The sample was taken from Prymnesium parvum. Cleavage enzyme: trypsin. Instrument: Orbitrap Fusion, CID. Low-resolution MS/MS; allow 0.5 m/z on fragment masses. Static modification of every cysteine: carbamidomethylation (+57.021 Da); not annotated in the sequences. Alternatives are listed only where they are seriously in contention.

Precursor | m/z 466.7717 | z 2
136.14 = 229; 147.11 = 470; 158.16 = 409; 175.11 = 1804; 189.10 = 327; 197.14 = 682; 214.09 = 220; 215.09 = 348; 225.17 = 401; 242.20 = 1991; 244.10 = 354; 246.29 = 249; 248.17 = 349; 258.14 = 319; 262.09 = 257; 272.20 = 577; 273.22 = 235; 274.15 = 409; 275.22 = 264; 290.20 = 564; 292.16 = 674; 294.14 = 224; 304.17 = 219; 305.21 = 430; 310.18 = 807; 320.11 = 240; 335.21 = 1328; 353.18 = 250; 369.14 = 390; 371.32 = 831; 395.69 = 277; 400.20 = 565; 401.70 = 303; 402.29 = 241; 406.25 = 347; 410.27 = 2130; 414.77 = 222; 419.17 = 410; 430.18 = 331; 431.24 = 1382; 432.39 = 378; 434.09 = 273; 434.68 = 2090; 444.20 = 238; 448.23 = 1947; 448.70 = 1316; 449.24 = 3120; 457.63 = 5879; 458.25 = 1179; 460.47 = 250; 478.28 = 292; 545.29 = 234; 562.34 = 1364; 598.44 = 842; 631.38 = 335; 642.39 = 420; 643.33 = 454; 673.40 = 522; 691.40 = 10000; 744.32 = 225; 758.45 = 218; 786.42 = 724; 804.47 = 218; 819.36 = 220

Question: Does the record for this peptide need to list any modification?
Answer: None.

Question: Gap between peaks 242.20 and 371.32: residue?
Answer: Delta = 129.12; match: glutamate (E) (residue mass 129.04).

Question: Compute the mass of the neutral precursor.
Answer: 931.529 Da, i.e. (m/z − 1.00728) × 2.

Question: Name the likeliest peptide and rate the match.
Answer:
1) LKEQVSTK, 0.99

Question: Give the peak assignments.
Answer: {"y1": 147.11, "b2-NH3": 225.17, "b2": 242.20, "y2": 248.17, "y3": 335.21, "b3-H2O": 353.18, "b3": 371.32, "y7 2+": 410.27, "precursor-H2O 2+": 457.63, "y5-NH3": 545.29, "y5": 562.34, "b5": 598.44, "y6-H2O": 673.40, "y6": 691.40, "a7": 758.45, "b7": 786.42}

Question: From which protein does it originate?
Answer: Cation-transporting P-type ATPase N-terminal domain-containing protein (AB1Y20_012742, A0AB34IM98), residues 413 to 420; it is shared, with other genes numbering 1.

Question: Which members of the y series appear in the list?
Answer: y1, y2, y3, y5, y6 and y7.